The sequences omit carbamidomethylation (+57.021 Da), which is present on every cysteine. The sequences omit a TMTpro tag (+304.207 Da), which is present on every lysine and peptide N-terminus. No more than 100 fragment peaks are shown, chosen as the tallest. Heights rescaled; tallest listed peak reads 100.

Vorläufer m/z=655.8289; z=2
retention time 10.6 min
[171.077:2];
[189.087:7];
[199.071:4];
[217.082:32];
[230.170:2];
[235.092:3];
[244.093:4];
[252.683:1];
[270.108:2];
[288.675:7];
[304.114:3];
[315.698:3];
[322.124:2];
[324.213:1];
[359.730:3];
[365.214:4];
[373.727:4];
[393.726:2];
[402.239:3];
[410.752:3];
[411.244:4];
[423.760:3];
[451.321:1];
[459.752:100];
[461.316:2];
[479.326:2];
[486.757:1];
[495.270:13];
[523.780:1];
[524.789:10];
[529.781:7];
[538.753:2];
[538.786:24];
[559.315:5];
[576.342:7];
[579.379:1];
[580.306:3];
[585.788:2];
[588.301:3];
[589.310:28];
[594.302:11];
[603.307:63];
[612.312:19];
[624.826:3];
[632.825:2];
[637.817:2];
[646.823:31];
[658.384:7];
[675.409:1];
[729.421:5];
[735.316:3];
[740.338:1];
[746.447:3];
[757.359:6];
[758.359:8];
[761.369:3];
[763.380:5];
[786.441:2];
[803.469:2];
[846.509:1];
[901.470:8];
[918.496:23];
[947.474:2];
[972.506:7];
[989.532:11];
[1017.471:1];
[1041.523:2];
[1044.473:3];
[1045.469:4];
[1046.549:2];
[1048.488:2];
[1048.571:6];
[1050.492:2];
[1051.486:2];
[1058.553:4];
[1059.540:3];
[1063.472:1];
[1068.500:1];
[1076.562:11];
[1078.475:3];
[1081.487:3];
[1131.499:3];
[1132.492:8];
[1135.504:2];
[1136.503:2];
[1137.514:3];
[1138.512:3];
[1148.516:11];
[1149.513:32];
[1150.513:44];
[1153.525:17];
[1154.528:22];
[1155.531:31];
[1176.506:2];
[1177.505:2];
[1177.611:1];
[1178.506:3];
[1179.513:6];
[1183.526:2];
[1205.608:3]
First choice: RDVAGDASES
Confidence in the match: 99%
Not ruled out: -
Mods: only the fixed ones; Chemical formula: C46[13C]7H88N14[15N]2O22; Calculated mass: 1309.6435 Da; Matched intensity: 53%; Organism: Mus musculus; Measured neutral mass: 1309.643 Da; Cleavage: one end was not made by the enzyme; Residues the ladder does not order: none
Peaks accounted for: 459.75 b6²⁺ | 603.31 b9²⁺ | 217.08 y2-H2O | 646.82 p-H2O²⁺ | 538.79 b8²⁺ | 918.50 b6 | 495.27 b7²⁺ | 1076.56 b8 | 989.53 b7 | 594.30 b9-H2O²⁺ | 901.47 b6-NH3 | 576.34 b2 | 972.51 b7-NH3 | 658.38 b3-NH3 | 529.78 b8-H2O²⁺ | 1048.57 a8 | 729.42 b4-NH3 | 559.32 b2-NH3 | 1058.55 b8-H2O | 244.09 AGD internal | 235.09 y2 | 746.45 b4 | 735.32 y8 | 304.11 y3-H2O | 1205.61 b9 | 1059.54 b8-NH3 | 402.24 b5²⁺ | 803.47 b5 | 786.44 b5-NH3 | 322.12 y3 | 461.32 b1 | 393.73 b5-NH3²⁺ | 1177.61 a9 | 486.76 b7-NH3²⁺ | 675.41 b3

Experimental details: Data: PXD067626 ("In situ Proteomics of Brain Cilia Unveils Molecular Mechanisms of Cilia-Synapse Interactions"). The origin of the sample is Mus musculus. Digestion was done with trypsin. Tandem mass spectra were obtained by HCD.